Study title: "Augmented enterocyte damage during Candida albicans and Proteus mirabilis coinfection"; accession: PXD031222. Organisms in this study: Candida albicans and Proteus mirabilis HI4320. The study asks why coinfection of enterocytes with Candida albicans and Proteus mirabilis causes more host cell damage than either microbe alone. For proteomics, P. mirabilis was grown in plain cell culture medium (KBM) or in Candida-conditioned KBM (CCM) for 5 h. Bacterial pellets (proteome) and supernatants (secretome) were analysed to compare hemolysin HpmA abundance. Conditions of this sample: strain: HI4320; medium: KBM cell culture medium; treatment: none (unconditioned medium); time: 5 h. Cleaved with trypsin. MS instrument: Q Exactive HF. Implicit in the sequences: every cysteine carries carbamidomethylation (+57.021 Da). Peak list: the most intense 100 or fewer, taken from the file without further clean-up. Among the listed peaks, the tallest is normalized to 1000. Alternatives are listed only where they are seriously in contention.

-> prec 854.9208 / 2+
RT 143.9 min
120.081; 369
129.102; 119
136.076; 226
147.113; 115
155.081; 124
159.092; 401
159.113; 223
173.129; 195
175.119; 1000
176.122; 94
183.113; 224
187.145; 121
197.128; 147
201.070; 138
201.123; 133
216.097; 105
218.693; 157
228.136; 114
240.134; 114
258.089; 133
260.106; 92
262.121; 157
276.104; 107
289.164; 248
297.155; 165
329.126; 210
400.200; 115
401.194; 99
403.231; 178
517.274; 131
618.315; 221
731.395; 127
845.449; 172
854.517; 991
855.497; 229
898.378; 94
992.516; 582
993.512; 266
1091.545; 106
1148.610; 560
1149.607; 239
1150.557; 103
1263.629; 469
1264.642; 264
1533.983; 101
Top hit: AGMSVDGVFNLTNIDR
Assignment confidence: 0.99
Mass error: +1.2 ppm
Backbone bonds with an ion: 10 of 15
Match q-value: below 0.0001
Observed mass: 1707.827 Da
Order not fixed by the main ion series: A1-M3, S4-V5, G7-V8, I14-D15
Peak identities: 175.119 is y1, 403.231 is y3, 517.274 is y4, 618.315 is y5, 731.395 is y6, 845.449 is y7, 992.516 is y8, 1148.610 is y10, 1263.629 is y11, 260.106 is b3, 329.126 is b4-H2O, 216.097 is internal TN, 228.136 is internal NL, 258.089 is internal GMS-H2O, 262.121 is internal FN, 276.104 is internal GMS, 120.081 is F immonium, 176.122 is y1 isotope, 993.512 is y8 isotope, 1149.607 is y10 isotope, 1264.642 is y11 isotope